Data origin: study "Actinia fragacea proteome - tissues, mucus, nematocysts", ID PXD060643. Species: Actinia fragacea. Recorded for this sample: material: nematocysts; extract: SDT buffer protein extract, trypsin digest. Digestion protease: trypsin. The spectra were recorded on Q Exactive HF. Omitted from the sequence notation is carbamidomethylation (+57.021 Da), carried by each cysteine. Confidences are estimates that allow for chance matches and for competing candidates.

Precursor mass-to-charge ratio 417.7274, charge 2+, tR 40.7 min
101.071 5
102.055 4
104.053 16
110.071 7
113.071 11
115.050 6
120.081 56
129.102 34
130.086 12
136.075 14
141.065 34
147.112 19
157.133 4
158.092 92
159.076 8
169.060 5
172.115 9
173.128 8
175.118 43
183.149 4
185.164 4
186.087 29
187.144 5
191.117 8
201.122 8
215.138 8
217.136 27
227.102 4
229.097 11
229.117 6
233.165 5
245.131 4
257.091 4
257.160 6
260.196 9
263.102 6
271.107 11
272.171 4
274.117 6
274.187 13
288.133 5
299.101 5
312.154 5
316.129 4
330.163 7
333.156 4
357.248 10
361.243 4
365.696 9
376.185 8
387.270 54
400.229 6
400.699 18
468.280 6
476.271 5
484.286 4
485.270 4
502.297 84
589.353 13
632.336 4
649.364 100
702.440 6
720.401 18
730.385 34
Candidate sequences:
1) NAFDLVR (99%)
Modifications: none
Molecular formula: C37H59N11O11
Calculated monoisotopic mass: 833.4396 Da
Mass error: +0.8 ppm
Share of listed intensity explained: 56%
Bond coverage: 6 of 6
Protein match: Peroxidasin homolog (LOC116288916, A0A6P8H817)
Order not fixed by the main ion series: none
Marked peaks: {"imm. F": 120.081, "a2": 158.092, "b2-NH3": 169.060, "y1": 175.118, "b2": 186.087, "internal-DL-CO": 201.122, "internal-DL": 229.117, "y2-NH3": 257.160, "internal-FD": 263.102, "y2": 274.187, "b3-NH3": 316.129, "b3": 333.156, "internal-FDL": 376.185, "y3": 387.270, "y4-H2O": 484.286, "y4-NH3": 485.270, "y4": 502.297, "y5-NH3": 632.336, "y5": 649.364, "y6": 720.401}